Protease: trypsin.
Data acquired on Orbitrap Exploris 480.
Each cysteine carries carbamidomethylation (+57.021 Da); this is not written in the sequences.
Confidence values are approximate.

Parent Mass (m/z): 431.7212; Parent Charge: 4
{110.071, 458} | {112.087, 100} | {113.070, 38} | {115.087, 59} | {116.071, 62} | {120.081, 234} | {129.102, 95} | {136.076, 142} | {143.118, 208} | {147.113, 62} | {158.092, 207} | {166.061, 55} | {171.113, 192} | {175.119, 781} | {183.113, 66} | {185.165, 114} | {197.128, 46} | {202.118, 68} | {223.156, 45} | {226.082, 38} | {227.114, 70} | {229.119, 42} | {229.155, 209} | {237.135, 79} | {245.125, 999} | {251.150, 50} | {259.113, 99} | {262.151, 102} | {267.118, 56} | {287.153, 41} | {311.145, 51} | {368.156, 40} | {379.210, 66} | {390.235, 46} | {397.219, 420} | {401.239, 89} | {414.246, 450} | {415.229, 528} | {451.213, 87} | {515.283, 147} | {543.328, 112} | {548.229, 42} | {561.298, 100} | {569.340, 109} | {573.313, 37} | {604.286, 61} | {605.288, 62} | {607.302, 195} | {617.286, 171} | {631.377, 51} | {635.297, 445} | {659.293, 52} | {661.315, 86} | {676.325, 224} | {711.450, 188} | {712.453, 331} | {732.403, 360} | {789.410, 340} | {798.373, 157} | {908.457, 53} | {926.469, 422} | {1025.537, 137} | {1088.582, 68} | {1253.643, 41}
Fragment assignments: 110.071 immonium H | 112.087 immonium R-NH3 | 129.102 y1-H2O | 147.113 y1 | 414.246 y3-H2O | 415.229 y3-NH3 | 561.298 y4 | 659.293 y5-NH3 | 676.325 y5 | 789.410 y6 | 908.457 y7-H2O | 926.469 y7 | 1025.537 y8 | 1253.643 y10
Top candidate: LNENDIVHLDEERK
Match confidence: 99%
Calculated monoisotopic mass: 1722.8537 Da; Backbone bonds with an ion: 7 of 13; Observed mass: 1722.856 Da